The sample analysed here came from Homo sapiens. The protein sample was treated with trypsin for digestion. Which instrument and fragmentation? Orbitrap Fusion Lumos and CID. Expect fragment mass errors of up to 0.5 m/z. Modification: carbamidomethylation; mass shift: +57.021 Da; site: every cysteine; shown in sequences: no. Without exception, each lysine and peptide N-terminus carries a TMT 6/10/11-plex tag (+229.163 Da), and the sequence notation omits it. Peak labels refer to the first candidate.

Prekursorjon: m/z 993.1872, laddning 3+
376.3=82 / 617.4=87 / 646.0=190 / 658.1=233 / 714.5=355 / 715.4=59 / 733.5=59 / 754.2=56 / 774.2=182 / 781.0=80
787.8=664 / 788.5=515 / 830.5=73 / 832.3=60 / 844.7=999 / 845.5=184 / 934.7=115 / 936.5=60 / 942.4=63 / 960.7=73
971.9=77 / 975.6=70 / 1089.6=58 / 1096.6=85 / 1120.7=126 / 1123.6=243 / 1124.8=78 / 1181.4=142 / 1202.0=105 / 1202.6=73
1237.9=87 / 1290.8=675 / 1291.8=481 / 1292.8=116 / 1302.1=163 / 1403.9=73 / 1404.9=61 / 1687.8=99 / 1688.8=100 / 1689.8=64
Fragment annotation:
mz,ion
376.3,y1 +K
617.4,y3 +IQ
934.7,y6 +FGI
1290.8,y9 +PMQ
646.0,y9^2+
1403.9,y10 +I
658.1,b10^2+
714.5,b11^2+ +L
787.8,b12^2+ +F
1687.8,b13 +I
844.7,b13^2+
1237.9,b20^2+
1302.1,b21^2+ +Q
1291.8,y9 M+1
1404.9,y10 M+1
1688.8,b13 M+1
Shortlist:
1. VEAAHCAACDLFIPMQFGIIQK	0.99
Calculated monoisotopic mass: 2976.5430 Da
Intensity explained: 62%
Protein: A-kinase anchor protein 8-like (AKAP8L, Q9ULX6)
Residues: 479-500